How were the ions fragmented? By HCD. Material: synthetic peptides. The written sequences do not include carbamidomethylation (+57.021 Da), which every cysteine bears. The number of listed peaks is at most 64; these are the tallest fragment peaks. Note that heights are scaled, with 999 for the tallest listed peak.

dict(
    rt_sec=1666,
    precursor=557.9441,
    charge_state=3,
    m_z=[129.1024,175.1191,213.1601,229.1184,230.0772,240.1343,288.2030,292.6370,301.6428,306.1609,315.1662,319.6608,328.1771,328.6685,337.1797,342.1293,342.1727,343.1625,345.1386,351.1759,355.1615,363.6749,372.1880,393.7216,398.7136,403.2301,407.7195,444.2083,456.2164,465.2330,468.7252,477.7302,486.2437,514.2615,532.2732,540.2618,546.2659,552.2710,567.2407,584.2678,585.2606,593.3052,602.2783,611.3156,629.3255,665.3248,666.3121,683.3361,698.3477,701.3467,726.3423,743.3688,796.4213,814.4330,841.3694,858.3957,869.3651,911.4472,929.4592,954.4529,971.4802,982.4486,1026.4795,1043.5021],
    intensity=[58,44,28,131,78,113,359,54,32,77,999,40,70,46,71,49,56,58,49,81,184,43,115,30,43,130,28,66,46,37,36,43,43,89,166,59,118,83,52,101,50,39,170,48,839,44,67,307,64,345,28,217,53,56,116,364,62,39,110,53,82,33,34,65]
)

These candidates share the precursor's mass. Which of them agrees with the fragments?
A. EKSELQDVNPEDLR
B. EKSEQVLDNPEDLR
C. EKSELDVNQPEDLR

Candidate B: EKSEQVLDNPEDLR.

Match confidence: near certain, 99%
Marked peaks: 175.12 y1 | 288.20 y2 | 403.23 y3 | 532.27 y4 | 629.33 y5 | 315.17 y5(2+) | 743.37 y6 | 372.19 y6(2+) | 858.40 y7 | 971.48 y8 | 486.24 y8(2+) | 602.28 b5 | 301.64 b5(2+) | 701.35 b6 | 351.18 b6(2+) | 814.43 b7 | 407.72 b7(2+) | 929.46 b8 | 465.23 b8(2+) | 1043.50 b9 | 514.26 y4-18 | 611.32 y5-18 | 306.16 y5-18(2+) | 726.34 y6-17 | 363.67 y6-17(2+) | 841.37 y7-17 | 954.45 y8-17 | 477.73 y8-17(2+) | 240.13 b2-18 | 584.27 b5-18 | 292.64 b5-18(2+) | 683.34 b6-18 | 342.17 b6-18(2+) | 796.42 b7-18 | 398.71 b7-18(2+) | 911.45 b8-18 | 1026.48 b9-17 | 552.27 precursor-17(3+) | 213.16 internal VL | 229.12 internal LD | 230.08 internal DN | 342.13 internal PED | 343.16 internal LDN | 345.14 internal SEQ | 444.21 internal SEQV